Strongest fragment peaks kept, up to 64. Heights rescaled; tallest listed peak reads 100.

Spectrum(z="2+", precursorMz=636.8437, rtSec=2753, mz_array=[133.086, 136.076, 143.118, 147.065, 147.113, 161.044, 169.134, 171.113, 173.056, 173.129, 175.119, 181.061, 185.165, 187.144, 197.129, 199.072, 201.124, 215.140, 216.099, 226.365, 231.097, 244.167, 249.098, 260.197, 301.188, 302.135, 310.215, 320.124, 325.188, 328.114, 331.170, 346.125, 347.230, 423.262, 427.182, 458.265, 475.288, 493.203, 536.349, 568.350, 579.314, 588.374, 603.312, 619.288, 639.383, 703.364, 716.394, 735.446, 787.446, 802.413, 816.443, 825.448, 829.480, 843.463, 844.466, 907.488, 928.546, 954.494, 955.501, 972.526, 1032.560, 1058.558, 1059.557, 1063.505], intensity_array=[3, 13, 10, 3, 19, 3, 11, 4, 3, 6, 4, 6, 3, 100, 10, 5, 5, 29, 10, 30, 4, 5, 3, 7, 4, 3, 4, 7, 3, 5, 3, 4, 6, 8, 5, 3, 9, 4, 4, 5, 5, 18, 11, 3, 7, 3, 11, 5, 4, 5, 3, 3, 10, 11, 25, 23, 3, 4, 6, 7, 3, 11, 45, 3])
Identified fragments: {"147.113": "y1", "260.197": "y2", "423.262": "y3", "536.349": "y4", "843.463": "y7", "1058.558": "y9", "215.140": "b2", "825.448": "y7-H2O", "954.494": "y8-NH3", "197.129": "b2-H2O", "187.144": "a2", "136.076": "immonium Y"}
ID: TLSQGSYLYLK, almost certain, 99%
Modifications: none
Theoretical neutral mass: 1271.6762 Da
Precursor error: -2.6 ppm
Bonds covered: 6 of 10
Protein's organism: Homo sapiens
Neutral mass: 1271.673 Da
Residues the ladder does not order: T1-L2, S3-Q4, G5-Y7

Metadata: Sample from Homo sapiens. Recorded for this sample: strain: MCF7; material: cells; extract: pan-14-3-3 immunoprecipitation. Digestion enzyme: trypsin. Instrument: Orbitrap Exploris 480, HCD.